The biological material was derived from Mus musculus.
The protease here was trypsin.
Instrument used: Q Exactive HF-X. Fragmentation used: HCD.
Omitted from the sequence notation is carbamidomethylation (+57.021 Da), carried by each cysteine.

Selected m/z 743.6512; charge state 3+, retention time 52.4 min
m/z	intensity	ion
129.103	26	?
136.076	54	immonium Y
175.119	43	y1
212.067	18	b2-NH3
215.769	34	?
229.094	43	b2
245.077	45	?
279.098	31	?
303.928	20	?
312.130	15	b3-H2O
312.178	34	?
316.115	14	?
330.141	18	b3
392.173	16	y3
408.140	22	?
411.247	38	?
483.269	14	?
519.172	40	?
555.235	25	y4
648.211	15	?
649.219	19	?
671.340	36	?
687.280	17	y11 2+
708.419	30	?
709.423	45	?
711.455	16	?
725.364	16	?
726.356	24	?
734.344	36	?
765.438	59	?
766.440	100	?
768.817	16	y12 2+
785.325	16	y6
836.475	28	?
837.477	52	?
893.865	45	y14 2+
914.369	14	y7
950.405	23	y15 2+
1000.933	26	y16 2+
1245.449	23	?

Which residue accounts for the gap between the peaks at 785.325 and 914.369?
The gap comes to 129.044. The residue that fits is glutamate (E), residue mass 129.043.

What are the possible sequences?
NNTLSYYKSEDETEYGCR (prob. 99%)